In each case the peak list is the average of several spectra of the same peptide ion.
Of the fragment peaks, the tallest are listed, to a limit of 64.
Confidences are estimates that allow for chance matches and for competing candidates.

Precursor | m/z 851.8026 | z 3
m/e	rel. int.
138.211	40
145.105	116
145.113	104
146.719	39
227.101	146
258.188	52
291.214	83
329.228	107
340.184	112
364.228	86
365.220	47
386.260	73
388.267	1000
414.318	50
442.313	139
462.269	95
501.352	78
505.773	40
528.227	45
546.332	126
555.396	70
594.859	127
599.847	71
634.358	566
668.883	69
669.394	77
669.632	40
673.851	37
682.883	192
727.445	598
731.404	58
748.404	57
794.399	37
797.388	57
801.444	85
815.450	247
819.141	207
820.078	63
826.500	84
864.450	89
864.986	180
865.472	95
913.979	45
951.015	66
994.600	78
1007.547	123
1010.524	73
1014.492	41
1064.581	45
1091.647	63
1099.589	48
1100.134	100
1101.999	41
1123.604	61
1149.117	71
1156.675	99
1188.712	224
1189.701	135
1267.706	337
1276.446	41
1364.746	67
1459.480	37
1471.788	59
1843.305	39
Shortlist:
  (+144.10)-IAIITQREES(+79.97)PPPAVPEIPK(+144.10) 99%
Calculated mass: 2552.3859 Da
Share of listed intensity explained: 77%
Organism: Mus musculus
Stretches of unproven order: T5-E9, P13-A14, P16-E17
Identified fragments: y1 at 291.214, y2 at 388.267, y3 at 501.352, y5 at 727.445, y5++ at 364.228, y6 at 826.500, y8 at 994.600, y9 at 1091.647, y9++ at 546.332, y10 at 1188.712, y10++ at 594.859, b1 at 258.188, b2 at 329.228, b3 at 442.313, b4 at 555.396, b9++ at 599.847, b14++ at 864.450, b15++ at 913.979, y16-H3PO4++ at 951.015, y17-H3PO4++ at 1007.547, b10-H3PO4 at 1267.706, b10-H3PO4++ at 634.358, b11-H3PO4 at 1364.746, b11-H3PO4++ at 682.883, b12-H3PO4++ at 731.404, b14-H3PO4++ at 815.450, b15-H3PO4++ at 864.986, a3 at 414.318, precursor-H3PO4+++ at 819.141, internal PE at 227.101, internal PEI at 340.184, internal PPAV at 365.220, internal PPPAV at 462.269, intact tag at 145.105, y10 isotope at 1189.701

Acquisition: Species sampled: Mus musculus. MS2 fragmentation method: HCD.